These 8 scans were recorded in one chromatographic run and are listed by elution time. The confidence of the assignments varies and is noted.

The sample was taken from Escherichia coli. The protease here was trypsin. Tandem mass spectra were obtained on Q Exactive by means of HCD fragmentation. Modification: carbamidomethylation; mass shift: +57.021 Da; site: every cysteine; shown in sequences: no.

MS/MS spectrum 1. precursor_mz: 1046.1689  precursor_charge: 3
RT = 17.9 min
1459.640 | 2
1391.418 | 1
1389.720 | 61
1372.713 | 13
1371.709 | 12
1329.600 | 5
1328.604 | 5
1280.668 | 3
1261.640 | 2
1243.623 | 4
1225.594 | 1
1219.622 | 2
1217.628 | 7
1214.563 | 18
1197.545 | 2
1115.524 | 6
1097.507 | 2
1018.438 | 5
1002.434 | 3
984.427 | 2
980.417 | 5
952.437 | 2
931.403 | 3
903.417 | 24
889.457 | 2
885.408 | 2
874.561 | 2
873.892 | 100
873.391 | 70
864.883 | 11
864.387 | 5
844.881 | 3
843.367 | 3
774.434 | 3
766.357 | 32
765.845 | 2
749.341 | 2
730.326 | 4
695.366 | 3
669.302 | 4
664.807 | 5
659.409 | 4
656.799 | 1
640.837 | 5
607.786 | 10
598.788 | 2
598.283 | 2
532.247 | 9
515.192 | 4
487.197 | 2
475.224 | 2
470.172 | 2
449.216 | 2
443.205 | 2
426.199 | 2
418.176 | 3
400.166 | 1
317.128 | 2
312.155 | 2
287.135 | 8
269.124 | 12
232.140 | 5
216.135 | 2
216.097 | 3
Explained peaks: -
Top hit: unassigned

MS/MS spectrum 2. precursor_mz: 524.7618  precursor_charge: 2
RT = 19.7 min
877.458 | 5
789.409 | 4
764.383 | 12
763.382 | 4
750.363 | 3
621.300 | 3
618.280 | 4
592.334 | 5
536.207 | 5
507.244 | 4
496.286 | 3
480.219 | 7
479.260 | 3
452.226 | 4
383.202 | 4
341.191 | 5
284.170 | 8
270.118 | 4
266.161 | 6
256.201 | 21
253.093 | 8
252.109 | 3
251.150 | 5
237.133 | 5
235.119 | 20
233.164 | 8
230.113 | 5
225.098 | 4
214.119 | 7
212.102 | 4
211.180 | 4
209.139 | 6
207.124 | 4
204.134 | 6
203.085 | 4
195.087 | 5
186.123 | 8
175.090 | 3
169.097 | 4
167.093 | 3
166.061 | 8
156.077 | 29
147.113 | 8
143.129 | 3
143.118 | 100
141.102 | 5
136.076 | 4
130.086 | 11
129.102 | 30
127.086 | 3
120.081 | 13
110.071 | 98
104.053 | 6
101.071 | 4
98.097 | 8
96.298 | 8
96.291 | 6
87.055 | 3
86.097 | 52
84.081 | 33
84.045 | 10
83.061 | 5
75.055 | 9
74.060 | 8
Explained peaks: 156.077: y1, 270.118: y2, 383.202: y3, 496.286: y4, 252.109: y2-H2O, 253.093: y2-NH3, 479.260: y4-NH3, 452.226: y8-NH3(2+), 536.207: b5-NH3, 101.071: a1, 230.113: a2, 84.045: imm(E-H2O), 86.097: imm(L/I), 87.055: imm(N), 110.071: imm(H)
Top hit: QEASHLLNH
Confidence: uncertain, 50%

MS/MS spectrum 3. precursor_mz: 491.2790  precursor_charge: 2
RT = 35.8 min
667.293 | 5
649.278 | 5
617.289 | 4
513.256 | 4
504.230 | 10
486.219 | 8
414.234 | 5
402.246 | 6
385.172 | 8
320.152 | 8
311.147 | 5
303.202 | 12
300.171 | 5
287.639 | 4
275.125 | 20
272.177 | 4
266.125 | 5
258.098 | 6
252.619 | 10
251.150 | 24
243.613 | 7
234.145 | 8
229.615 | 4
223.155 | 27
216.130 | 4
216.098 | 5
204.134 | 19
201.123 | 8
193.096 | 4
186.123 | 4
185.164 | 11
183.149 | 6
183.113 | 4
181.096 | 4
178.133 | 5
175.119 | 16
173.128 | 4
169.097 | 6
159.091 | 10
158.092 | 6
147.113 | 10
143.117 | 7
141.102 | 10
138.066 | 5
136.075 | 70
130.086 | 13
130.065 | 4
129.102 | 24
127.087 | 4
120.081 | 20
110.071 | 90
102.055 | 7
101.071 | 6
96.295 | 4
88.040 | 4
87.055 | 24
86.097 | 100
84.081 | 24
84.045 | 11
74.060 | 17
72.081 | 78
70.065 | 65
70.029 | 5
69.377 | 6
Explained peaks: -
Top hit: no reliable match

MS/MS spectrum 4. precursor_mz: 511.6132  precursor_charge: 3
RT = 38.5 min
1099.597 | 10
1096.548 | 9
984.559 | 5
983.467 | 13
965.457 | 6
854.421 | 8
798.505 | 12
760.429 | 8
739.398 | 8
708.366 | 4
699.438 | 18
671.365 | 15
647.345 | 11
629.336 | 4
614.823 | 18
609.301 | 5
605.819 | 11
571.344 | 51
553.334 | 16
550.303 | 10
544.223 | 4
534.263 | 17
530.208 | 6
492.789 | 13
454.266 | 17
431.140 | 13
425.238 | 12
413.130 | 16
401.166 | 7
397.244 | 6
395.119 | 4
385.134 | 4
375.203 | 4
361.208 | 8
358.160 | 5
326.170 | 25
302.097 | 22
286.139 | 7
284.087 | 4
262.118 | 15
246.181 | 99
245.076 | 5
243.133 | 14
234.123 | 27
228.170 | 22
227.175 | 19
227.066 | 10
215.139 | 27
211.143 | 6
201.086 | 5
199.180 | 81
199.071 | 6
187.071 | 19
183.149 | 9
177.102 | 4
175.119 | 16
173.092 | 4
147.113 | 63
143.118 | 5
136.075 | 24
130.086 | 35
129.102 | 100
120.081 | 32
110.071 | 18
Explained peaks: -
Top hit: no confident match

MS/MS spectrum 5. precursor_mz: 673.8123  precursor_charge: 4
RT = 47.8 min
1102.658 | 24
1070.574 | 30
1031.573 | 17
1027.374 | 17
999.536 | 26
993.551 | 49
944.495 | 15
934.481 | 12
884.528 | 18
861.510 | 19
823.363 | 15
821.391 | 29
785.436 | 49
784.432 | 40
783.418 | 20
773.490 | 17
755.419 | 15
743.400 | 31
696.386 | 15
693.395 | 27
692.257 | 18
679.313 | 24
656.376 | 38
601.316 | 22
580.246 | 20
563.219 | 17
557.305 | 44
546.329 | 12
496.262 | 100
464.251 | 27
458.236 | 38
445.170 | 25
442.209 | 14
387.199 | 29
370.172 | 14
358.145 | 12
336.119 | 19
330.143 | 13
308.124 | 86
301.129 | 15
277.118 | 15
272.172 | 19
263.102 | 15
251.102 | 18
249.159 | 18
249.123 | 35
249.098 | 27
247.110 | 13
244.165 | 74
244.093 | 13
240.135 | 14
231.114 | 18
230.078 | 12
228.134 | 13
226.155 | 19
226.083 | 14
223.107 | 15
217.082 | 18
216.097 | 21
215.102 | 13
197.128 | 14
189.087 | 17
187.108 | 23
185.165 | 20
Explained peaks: -
Top hit: not identified

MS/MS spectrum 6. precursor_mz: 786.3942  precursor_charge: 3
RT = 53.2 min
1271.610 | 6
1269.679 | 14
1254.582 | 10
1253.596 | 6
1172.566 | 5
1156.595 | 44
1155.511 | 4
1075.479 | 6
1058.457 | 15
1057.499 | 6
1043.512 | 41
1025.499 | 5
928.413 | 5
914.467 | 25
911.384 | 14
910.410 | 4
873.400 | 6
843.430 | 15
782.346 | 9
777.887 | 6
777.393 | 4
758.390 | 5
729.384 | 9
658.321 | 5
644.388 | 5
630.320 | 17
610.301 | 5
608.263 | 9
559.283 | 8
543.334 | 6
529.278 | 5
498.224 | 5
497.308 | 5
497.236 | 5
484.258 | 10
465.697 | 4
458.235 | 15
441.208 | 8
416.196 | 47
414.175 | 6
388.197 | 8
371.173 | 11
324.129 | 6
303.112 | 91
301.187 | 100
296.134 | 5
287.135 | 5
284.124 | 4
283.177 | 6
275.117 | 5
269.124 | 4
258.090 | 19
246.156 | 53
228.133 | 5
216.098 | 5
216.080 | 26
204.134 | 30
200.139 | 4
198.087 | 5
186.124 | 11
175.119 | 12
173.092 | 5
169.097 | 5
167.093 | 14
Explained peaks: -
Top hit: unassigned

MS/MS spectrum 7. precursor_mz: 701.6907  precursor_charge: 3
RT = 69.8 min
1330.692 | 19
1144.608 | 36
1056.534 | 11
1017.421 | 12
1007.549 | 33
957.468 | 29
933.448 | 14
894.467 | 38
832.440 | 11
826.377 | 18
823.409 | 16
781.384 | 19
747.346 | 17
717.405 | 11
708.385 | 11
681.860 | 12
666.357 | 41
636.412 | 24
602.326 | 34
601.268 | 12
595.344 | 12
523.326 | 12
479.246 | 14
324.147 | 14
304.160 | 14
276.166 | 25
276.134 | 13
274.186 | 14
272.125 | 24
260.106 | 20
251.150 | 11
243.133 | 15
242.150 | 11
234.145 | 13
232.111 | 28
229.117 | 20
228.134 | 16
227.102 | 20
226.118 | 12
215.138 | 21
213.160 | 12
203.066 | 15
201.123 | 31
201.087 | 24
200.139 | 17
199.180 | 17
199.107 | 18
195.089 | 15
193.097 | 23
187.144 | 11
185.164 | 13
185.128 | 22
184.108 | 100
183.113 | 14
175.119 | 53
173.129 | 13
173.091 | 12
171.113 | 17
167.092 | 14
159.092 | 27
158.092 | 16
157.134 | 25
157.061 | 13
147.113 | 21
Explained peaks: -
Top hit: unknown

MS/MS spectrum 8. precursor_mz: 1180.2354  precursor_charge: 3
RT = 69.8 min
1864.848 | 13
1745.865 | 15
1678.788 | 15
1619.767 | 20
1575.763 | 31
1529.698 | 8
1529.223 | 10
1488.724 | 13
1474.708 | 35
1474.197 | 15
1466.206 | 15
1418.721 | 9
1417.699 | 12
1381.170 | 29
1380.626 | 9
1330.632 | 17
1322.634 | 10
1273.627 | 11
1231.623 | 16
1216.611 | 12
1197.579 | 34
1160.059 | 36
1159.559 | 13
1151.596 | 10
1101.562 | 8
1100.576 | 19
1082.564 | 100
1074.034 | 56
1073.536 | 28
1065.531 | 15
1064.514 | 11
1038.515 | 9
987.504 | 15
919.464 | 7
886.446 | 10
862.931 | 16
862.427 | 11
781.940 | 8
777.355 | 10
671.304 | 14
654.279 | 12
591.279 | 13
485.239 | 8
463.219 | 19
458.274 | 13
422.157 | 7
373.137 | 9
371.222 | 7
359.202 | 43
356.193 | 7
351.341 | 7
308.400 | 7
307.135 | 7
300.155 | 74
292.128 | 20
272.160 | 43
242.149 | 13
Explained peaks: -
Top hit: unknown